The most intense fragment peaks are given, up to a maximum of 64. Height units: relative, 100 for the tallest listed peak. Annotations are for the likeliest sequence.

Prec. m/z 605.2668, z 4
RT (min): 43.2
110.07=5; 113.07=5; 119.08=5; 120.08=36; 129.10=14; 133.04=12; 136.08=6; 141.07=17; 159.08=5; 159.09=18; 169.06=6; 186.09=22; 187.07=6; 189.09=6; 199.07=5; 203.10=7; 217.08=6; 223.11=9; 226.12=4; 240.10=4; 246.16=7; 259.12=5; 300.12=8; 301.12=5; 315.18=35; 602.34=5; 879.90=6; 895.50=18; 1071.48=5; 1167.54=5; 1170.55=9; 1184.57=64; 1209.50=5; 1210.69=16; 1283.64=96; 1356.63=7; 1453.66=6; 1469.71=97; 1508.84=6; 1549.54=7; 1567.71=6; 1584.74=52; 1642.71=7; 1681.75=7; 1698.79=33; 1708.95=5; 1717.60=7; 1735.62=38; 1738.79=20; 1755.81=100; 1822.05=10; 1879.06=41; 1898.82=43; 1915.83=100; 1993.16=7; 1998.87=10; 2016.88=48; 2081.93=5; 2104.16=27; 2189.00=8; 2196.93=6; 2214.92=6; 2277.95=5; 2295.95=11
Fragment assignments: [(602.34, "y4"), (895.50, "y6"), (1184.57, "y8"), (1283.64, "y9"), (1469.71, "y10"), (1584.74, "y11"), (1698.79, "y12"), (1755.81, "y13"), (1915.83, "y14"), (2016.88, "y15"), (186.09, "b2"), (301.12, "b3"), (1167.54, "y8-NH3"), (1567.71, "y11-NH3"), (1681.75, "y12-NH3"), (1738.79, "y13-NH3"), (1898.82, "y14-NH3"), (1998.87, "y15-H2O"), (169.06, "b2-NH3"), (159.08, "internal AD-CO"), (187.07, "internal AD"), (189.09, "internal DT-CO"), (199.07, "internal DT-H2O"), (203.10, "internal TT"), (217.08, "internal DT"), (110.07, "imm(H)"), (133.04, "imm(C(cam))"), (159.09, "imm(W)")]
Proposed peptide: NADTTC[Carbamidomethyl]GNDWVC[Carbamidomethyl]EHRWRQI (almost certain)
Modifications: carbamidomethylation on C6 and carbamidomethylation on C12; Molecular formula: C100H148N34O33S2; Theoretical neutral mass: 2417.0389 Da; Error: -0.4 ppm; Share of listed intensity explained: 67%; Bond coverage: 12 of 18; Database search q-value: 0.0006; Precursor neutral mass: 2417.038 Da

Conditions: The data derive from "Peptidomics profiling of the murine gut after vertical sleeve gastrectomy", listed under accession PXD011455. Species: Mus musculus. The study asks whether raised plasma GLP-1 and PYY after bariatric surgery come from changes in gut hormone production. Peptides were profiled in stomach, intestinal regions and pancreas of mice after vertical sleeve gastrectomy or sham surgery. Experimental condition: extract: 80% acetonitrile supernatant, HLB solid phase extraction, reduced and alkylated peptides. Prep note: protease digestion skipped. MS used: Q Exactive.